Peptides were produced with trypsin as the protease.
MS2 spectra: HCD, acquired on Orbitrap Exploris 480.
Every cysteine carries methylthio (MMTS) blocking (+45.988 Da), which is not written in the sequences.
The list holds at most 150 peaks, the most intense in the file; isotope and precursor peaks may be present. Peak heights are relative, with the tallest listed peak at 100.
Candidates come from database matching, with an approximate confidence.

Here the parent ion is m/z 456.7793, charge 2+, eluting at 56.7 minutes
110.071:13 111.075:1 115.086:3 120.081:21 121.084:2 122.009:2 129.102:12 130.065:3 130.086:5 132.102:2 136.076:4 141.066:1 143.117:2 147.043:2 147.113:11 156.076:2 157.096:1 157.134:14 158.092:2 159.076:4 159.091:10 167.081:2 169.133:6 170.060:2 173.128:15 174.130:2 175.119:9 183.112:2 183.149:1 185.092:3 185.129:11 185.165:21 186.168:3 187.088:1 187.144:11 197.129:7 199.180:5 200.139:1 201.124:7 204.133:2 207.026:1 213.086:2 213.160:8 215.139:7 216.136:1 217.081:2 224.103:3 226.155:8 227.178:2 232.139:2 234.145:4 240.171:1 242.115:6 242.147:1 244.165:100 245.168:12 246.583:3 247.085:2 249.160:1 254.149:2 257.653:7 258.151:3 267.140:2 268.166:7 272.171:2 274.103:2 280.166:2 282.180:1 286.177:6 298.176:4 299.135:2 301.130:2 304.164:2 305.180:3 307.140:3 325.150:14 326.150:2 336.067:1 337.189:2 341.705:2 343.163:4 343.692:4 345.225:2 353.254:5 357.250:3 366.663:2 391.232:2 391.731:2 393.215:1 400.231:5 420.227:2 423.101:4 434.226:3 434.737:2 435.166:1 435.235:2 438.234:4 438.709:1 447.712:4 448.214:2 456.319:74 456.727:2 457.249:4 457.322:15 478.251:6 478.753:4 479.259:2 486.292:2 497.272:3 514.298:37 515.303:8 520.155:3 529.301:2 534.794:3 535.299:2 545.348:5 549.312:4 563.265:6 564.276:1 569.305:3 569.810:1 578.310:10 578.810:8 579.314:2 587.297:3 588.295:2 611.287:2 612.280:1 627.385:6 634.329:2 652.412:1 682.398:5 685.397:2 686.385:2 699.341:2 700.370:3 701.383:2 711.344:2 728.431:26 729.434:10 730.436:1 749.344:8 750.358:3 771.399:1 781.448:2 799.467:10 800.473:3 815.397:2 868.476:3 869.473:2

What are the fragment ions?
157.134 is a2, 158.092 is y1-NH3, 175.119 is y1, 185.129 is b2, 257.653 is y4++, 268.166 is b3-H2O, 286.177 is b3, 304.164 is y2, 391.232 is y7-H2O++, 391.731 is y7-H2O++ 13C, 497.272 is y4-NH3, 514.298 is y4, 515.303 is y4 13C, 627.385 is y5, 728.431 is y6, 729.434 is y6 13C, 730.436 is y6 13C2, 799.467 is y7, 800.473 is y7 13C

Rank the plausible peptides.
LATLPLER
Posterior probability: 99%

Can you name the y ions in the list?
y1, y2, y4, y5, y6 and y7.

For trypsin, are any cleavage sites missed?
No.

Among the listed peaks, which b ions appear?
b2 and b3.